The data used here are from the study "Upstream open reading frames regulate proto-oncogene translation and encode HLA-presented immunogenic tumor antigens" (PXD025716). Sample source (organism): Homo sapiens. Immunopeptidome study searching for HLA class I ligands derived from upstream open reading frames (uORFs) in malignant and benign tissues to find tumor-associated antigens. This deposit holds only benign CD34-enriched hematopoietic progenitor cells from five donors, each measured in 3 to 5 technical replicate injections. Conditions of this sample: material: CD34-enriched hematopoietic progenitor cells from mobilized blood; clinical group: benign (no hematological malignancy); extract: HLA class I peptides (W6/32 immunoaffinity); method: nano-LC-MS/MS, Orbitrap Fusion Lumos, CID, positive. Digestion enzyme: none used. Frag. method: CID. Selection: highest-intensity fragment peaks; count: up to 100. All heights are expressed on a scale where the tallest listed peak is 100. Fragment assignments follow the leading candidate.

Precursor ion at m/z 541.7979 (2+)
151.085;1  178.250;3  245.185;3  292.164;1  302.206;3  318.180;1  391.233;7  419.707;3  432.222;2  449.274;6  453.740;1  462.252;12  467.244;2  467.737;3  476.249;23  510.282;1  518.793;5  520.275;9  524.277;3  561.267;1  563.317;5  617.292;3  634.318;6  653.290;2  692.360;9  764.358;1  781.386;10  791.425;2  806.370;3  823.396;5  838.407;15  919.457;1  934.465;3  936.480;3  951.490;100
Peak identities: 245.185 [y2+], 302.206 [y3+], 449.274 [y4+], 563.317 [y5+], 692.360 [y6+], 791.425 [y7+], 292.164 [b2+], 391.233 [b3+], 520.275 [b4+], 634.318 [b5+], 781.386 [b6+], 838.407 [b7+], 419.707 [b7++], 951.490 [b8+], 476.249 [b8++], 936.480 [y8-H2O+], 617.292 [b5-NH3+], 764.358 [b6-NH3+], 934.465 [b8-NH3+], 467.244 [b8-H2O++], 467.737 [b8-NH3++], 318.180 [internal FGL], 432.222 [internal NFGL]
Shortlist:
- KYVENFGLI - 99%
Mods: none | Elemental formula: C52H79N11O14 | Calculated mass: 1081.5808 Da | Precursor mass error: +0.4 ppm | Explained intensity: 85% | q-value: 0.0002 | Source protein: Signal peptidase complex subunit 2 (SPCS2, Q15005) | Protein's organism: Homo sapiens | Residues whose order the peaks leave open: K1-Y2